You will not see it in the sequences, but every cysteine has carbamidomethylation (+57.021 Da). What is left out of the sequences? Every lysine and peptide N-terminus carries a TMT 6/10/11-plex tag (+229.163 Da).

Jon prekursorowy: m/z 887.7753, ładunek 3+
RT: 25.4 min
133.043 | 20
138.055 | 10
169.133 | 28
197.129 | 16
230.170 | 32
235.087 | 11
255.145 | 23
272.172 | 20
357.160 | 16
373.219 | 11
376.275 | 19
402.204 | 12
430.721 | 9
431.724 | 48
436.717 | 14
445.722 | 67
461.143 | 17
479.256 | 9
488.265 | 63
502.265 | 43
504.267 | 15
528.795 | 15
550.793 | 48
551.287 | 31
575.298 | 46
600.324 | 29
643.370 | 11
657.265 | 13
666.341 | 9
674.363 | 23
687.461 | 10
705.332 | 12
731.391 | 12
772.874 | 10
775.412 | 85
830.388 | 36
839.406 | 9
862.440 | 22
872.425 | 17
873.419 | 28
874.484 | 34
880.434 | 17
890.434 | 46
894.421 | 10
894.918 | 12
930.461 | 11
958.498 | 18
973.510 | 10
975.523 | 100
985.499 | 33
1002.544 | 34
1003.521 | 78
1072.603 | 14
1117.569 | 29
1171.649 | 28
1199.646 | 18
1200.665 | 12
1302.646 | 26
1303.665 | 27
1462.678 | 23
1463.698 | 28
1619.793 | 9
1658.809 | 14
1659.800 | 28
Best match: RQECSIPVCGQDQVTVAMTPR, 0.99
Modified residues: only the fixed ones | Formula: C106[13C]4H186N33[15N]O36S3 | Matched intensity: 75% | Bonds covered: 16 of 20 | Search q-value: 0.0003 | From protein: Prothrombin (F2, P00734) | Stretches of unproven order: R1-E3, G10-Q11, P20-R21
Marked peaks: 133.04 Imm-C(cam) | 169.13 PV-CO internal | 197.13 PV internal | 230.17 cleaved tag | 255.15 y_2-NH3 | 272.17 y_2 | 357.16 PVC internal | 373.22 y_3 | 402.20 b_4++ | 436.72 b_5-H2O++ | 445.72 b_5++ | 461.14 CGQD internal | 502.27 b_6++ | 504.27 y_4 | 550.79 b_7++ | 575.30 y_5 | 600.32 b_8++ | 643.37 b_3 | 657.27 PVCGQD internal | 674.36 y_6 | 772.87 b_11++ | 775.41 y_7 | 830.39 b_12++ | 862.44 a_5 | 872.43 b_5-H2O | 873.42 b_5-NH3 | 874.48 y_8 | 890.43 b_5 | 894.42 b_13++ | 894.92 b_13++ iso1 | 975.52 a_6 | 985.50 b_6-H2O | 1002.54 y_9 | 1003.52 b_6 | 1117.57 y_10 | 1171.65 a_8 | 1199.65 b_8 | 1302.65 y_12 | 1462.68 y_13 | 1658.81 y_15 | 1659.80 y_15 iso1

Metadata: The sample comes from Homo sapiens. enzyme=trypsin. Acquisition details: instrument Orbitrap Exploris 480, fragmentation HCD.